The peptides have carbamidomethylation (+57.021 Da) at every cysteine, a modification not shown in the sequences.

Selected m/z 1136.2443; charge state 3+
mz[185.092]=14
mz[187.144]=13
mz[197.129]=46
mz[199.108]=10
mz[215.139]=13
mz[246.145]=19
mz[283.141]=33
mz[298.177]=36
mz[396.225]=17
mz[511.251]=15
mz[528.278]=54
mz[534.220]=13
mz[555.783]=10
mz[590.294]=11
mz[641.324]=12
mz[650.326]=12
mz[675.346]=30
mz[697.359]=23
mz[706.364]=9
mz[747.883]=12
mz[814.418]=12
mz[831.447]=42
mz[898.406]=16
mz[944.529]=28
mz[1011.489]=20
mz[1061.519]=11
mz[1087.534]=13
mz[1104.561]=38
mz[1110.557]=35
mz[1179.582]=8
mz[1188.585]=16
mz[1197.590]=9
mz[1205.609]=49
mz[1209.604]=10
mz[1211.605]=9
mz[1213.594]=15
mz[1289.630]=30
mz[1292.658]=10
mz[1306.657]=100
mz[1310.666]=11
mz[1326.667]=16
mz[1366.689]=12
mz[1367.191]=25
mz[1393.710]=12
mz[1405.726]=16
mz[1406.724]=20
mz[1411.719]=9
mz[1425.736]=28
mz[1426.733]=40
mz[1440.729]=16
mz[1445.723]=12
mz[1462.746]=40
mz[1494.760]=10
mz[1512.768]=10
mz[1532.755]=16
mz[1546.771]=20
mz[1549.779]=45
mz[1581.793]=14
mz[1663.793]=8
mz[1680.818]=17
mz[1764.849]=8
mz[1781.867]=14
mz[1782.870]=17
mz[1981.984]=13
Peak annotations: 246.15: y2 +LN, 528.28: y5 +PGQ, 675.35: y6 +F, 831.45: y7 +R, 944.53: y8 +L, 1104.56: y9 +C, 1205.61: y10 +T, 1306.66: y11 +T, 1405.73: y12 +V, 1462.75: y13 +G, 1549.78: y14 +S, 1680.82: y15 +M, 1781.87: y16 +T, 1981.98: y18 +SL, 215.14: b2 +LT, 1213.59: b11, 1326.67: b12 +L, 1425.74: b13 +V, 1512.77: b14 +S, 1366.69: b25++, 511.25: y5-NH3, 814.42: y7-NH3, 1087.53: y9-NH3, 1188.59: y10-NH3, 1289.63: y11-NH3, 1445.72: y13-NH3, 1532.76: y14-NH3, 1663.79: y15-NH3, 1764.85: y16-NH3, 197.13: b2-H2O, 298.18: b3-H2O, 1494.76: b14-H2O, 747.88: b14-H2O++, 187.14: a2, 199.11: int(TP), 283.14: int(PGQ), 396.23: int(PGQL), 534.22: int(PTYGD), 1367.19: b25++ iso1, 1406.72: y12 iso1, 1426.73: b13 iso1, 1782.87: y16 iso1
Possible sequences:
1) LTTPTYGDLNHLVSLTMSGVTTCLRFPGQLN	99%
Modifications: only the fixed ones | Monoisotopic mass: 3405.7061 Da | Precursor error: +1.5 ppm | Matched intensity: 77% | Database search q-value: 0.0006 | Precursor neutral mass: 3405.711 Da | Cleavage: one end was not made by the enzyme | Stretches of unproven order: L1-T2, T3-H11, P27-Q29, L30-N31

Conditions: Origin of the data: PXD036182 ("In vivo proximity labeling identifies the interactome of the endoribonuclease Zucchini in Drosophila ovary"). The sample originates from Drosophila melanogaster. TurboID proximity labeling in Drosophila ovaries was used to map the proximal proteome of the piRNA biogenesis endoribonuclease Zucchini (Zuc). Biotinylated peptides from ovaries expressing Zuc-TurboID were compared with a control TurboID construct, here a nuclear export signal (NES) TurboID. Sample details: material: ovary; genotype: transgenic Zucchini-TurboID; treatment: bait: Zucchini-TurboID; extract: streptavidin-enriched biotinylated peptides. Proteins were cut into peptides with trypsin. Fragmentation: HCD; instrument: Orbitrap Eclipse.